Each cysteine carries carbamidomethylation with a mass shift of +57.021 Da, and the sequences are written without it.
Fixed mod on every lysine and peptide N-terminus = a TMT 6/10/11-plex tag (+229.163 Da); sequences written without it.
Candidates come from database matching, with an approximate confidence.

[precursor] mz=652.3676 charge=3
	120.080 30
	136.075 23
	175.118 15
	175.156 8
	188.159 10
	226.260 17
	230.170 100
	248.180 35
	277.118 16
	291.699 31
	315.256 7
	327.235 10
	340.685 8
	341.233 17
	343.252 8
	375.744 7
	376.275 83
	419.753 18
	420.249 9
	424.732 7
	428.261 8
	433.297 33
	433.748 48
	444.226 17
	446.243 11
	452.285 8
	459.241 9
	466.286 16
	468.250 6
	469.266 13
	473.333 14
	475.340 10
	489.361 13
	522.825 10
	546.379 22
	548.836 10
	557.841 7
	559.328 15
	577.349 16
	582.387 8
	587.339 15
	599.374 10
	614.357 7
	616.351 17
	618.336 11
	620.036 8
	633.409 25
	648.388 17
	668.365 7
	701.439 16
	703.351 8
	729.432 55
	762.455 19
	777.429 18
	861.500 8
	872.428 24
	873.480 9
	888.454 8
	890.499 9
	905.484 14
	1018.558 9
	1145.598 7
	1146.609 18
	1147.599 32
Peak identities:
y1 +K 376.275
y3 +SN 577.349
y4 +A 648.388
y5 +E 777.429
y6 +Q 905.484
y7 +L 1018.558
b1 +I 343.252
b3 +TD 559.328
b4 +G 616.351
b5 +L 729.432
b6^2 +H 433.748
b7^2 +A 469.266
y6-17 888.454
a1 315.256
a5 701.439
cleaved tag 230.170
Call: ITDGLHALQEASNK
Confidence: 99%
Formula: C79[13C]8H145N21[15N]2O27
Monoisotopic mass: 1954.0889 Da
Precursor error: -4.1 ppm
Backbone bonds with an ion: 11 of 13
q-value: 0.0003
From protein: Structural maintenance of chromosomes protein 2 (SMC2, O95347)
Location: 355-368
Stretches of unproven order: T2-D3, S12-N13

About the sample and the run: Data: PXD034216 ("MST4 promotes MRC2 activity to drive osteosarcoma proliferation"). Origin (species): Homo sapiens. The sample: strain: SaOS-2; material: osteosarcoma cells; tmt mix: MST4 overexpression and empty vector control, three replicates each. Digest: trypsin. These are HCD spectra acquired on Orbitrap Fusion.